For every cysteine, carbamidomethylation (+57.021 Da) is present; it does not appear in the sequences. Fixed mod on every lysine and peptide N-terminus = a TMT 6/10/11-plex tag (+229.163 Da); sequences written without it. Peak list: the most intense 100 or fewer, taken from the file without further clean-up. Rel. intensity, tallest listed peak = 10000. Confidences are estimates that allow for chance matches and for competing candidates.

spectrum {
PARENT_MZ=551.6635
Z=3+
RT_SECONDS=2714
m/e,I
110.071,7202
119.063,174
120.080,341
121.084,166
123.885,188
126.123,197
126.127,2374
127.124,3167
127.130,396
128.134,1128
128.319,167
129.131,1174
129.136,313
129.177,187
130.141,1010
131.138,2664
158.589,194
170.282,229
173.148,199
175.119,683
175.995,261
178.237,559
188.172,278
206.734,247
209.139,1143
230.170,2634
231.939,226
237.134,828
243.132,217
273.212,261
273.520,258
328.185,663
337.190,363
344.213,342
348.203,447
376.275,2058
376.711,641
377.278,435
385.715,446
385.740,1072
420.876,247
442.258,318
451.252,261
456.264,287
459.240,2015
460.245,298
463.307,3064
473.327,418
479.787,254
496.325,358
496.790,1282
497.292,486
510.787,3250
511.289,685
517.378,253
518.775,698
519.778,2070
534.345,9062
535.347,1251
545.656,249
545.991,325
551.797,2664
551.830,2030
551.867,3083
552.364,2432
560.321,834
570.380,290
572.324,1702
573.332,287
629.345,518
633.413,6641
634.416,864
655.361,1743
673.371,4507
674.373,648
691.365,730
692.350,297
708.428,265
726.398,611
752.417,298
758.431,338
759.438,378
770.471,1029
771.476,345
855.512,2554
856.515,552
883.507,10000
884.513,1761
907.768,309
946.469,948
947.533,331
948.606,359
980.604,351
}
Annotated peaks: y1 = 376.275, y2 = 463.307, y3 = 534.345, y4 = 633.413, y5 = 770.471, y5 2+ = 385.740, y7 = 980.604, b1 = 344.213, b2 = 459.240, b3 = 572.324, b4 = 673.371, b6 = 883.507, b7 2+ = 510.787, b8 2+ = 560.321, b4-H2O = 655.361, b5-H2O = 752.417, a6 = 855.512, p-H2O 3+ = 545.656, p-NH3 3+ = 545.991, internal-HV-CO = 209.139, internal-HV = 237.134, internal-PLH = 348.203, immonium H = 110.071, whole tag = 230.170, tag reporter = 126.123, tag reporter = 126.127, tag reporter = 127.124, tag reporter = 127.130, tag reporter = 128.134, tag reporter = 129.131, tag reporter = 129.136, tag reporter = 130.141, tag reporter = 131.138, y1 isotope = 377.278, b2 isotope = 460.245, b7 2+ isotope = 511.289, y3 isotope = 535.347, b3 isotope = 573.332, y4 isotope = 634.416, b4 isotope = 674.373, y5 isotope = 771.476, a6 isotope = 856.515, b6 isotope = 884.513
First choice: NDITPLHVASK 0.99
Precursor mass error: +1.4 ppm
Matched intensity: 74%
Bonds covered: 9 of 10
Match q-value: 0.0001
Protein: Ankyrin 3 (ANK3, A0ABI7YPN3)
Residues: 267-277
Order taken from the database: P5-L6

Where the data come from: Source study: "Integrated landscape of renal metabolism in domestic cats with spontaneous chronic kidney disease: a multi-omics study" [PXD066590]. The material is from Felis catus. Sample details: material: kidney medulla. Digestion: trypsin. Acquisition was done on Orbitrap Fusion Lumos.